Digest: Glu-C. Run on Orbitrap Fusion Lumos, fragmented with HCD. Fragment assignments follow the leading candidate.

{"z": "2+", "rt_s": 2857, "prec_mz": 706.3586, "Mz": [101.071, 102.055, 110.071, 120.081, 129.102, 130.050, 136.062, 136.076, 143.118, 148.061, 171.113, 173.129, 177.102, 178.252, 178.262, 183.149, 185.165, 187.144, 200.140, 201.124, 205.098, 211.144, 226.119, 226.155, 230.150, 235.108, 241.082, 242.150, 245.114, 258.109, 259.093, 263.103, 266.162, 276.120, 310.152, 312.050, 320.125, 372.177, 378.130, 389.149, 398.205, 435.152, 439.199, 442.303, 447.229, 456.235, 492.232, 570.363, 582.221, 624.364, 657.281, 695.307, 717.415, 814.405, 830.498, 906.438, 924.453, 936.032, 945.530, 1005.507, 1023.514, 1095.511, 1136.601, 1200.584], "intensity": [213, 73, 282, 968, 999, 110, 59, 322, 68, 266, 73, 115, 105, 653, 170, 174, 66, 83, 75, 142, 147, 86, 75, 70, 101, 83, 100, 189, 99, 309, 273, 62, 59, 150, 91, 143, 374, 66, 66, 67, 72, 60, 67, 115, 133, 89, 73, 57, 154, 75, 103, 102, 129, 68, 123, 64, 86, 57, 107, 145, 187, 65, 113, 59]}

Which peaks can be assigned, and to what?
  148.061 y1 +E
  276.120 y2 +Q
  717.415 y6
  830.498 y7 +I
  945.530 y8 +D
  205.098 b2 +FG
  320.125 b3 +D
  582.221 b5 +FD
  695.307 b6 +I
  924.453 b8 +KT
  1023.514 b9 +V
  1136.601 b10 +L
  130.050 y1-H2O
  258.109 y2-H2O
  259.093 y2-NH3
  372.177 y3-NH3
  906.438 b8-H2O
  1005.507 b9-H2O
  177.102 a2
  173.129 int. TV-CO
  201.124 int. TV
  230.150 int. KT
  235.108 int. DF-CO
  242.150 int. LQ
  263.103 int. DF
  378.130 int. DFD
  435.152 int. GDFD
  442.303 int. IKTV
  101.071 imm(Q)
  102.055 imm(E)
  120.081 imm(F)

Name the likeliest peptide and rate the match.
FGDFDIKTVLQE (secure, 99%)

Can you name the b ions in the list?
b2, b3, b5, b6, b8, b9 and b10.